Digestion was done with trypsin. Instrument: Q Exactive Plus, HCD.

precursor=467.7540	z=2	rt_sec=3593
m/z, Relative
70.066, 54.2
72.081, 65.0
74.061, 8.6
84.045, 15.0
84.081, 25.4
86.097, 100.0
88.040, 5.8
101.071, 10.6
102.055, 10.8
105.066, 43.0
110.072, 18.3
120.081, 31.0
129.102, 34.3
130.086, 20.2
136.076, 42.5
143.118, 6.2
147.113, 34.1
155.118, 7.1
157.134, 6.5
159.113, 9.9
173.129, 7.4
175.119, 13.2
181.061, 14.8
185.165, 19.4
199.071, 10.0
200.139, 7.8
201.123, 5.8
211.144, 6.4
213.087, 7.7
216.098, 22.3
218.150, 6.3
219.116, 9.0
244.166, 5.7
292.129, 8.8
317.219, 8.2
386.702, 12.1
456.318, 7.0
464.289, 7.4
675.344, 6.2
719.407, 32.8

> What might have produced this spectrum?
{"SQGPTFGIK": "near certain"}

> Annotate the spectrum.
- 147.113: y1
- 317.219: y3
- 464.289: y4
- 719.407: y7
- 216.098: b2
- 129.102: y1-H2O
- 130.086: y1-NH3
- 199.071: b2-NH3
- 70.066: Imm-P
- 74.061: Imm-T
- 84.045: Imm-Q-NH3
- 84.081: Imm-K-NH3
- 86.097: Imm-L/I
- 101.071: Imm-Q
- 120.081: Imm-F